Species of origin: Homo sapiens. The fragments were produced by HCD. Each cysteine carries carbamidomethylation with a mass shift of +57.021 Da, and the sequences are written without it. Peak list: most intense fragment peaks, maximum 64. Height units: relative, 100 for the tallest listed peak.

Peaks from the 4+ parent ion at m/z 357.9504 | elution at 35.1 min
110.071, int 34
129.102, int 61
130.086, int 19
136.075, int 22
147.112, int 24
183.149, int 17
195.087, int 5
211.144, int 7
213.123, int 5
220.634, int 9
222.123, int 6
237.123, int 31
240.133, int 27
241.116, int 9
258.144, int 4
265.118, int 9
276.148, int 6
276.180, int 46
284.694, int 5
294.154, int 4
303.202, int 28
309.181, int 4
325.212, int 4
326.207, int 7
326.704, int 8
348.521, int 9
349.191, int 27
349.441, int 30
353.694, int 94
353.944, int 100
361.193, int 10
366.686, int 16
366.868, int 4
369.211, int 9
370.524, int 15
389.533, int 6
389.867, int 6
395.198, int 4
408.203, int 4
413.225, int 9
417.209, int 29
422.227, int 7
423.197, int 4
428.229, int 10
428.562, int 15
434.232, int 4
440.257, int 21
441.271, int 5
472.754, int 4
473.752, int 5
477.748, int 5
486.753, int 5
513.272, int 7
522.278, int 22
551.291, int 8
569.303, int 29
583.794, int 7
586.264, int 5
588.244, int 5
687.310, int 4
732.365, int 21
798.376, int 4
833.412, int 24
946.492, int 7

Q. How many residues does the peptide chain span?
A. Its length is 12 residues.

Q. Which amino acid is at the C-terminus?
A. Lysine (K)

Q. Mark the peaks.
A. 110.071 -> imm(H), 129.102 -> y1-H2O, 130.086 -> y1-NH3, 136.075 -> imm(Y), 147.112 -> y1, 183.149 -> int PL-CO, 195.087 -> int HG, 211.144 -> int PL, 220.634 -> y4²⁺, 237.123 -> int TY-CO, 240.133 -> b2-H2O, 241.116 -> b2-NH3, 258.144 -> b2, 265.118 -> int TY, 276.148 -> y5-H2O²⁺, 294.154 -> int HGV, 303.202 -> y3, 348.521 -> y9³⁺, 353.694 -> parent-NH3⁴⁺, 353.944 -> parent-NH3⁴⁺ M+1, 366.686 -> y6²⁺, 369.211 -> b3-NH3, 408.203 -> y7-H2O²⁺, 417.209 -> y7²⁺, 423.197 -> int EHGV, 428.229 -> b11³⁺, 428.562 -> b11³⁺ M+1, 434.232 -> y11³⁺, 440.257 -> y4, 473.752 -> y8²⁺, 486.753 -> b8-NH3²⁺, 513.272 -> y9-H2O²⁺, 522.278 -> y9²⁺, 551.291 -> y5-H2O, 569.303 -> y5, 583.794 -> b10-NH3²⁺, 732.365 -> y6, 833.412 -> y7, 946.492 -> y8

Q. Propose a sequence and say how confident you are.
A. KEKPLTYEHGVK (0.99)